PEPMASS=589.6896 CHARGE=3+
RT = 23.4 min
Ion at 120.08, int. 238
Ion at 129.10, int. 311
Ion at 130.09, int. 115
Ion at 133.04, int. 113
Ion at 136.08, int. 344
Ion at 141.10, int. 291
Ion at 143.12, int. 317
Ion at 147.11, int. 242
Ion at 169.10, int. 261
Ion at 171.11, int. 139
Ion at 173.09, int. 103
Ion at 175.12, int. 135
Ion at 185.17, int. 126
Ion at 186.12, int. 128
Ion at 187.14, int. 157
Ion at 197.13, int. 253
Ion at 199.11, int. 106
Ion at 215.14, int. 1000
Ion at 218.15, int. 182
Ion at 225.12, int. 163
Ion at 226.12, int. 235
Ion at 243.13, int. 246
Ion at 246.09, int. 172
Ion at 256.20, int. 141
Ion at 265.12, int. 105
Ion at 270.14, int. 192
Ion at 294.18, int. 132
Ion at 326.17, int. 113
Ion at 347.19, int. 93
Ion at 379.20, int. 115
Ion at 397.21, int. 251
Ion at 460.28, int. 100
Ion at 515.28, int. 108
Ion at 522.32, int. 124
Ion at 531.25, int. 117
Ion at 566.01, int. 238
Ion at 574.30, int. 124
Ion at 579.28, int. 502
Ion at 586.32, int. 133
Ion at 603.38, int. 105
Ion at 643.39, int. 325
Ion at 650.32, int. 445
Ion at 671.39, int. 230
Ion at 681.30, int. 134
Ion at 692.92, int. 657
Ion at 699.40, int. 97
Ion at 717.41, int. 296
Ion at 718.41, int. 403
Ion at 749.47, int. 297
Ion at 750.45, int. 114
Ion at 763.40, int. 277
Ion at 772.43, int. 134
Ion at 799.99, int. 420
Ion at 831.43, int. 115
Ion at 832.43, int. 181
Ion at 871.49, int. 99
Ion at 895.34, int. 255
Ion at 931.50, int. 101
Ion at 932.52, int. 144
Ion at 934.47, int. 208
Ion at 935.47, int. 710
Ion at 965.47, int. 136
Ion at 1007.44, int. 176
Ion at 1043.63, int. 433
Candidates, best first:
1. APTIVGK[Carbamidomethyl]PTNKPVLFK: 75%
Interpreted peaks:
120.08: imm F
129.10: y1-18
130.09: y1-17
141.10: a2
147.11: y1
169.10: b2
270.14: b3
294.18: y2
522.32: y9^2
566.01: y15^3
603.38: y5
643.39: y11^2
692.92: y12^2
749.47: y13^2
799.99: y14^2
1043.63: y9

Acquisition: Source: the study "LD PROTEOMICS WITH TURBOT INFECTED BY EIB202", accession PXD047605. The biological source of the sample is Scophthalmus maximus. Experimental condition: material: liver lipid droplets; time: 48 hours post-injection; treatment: PBS injection (control). The peptides come from proteins digested with trypsin. Mass spectrometer: Q Exactive HF. Fragmentation method: HCD.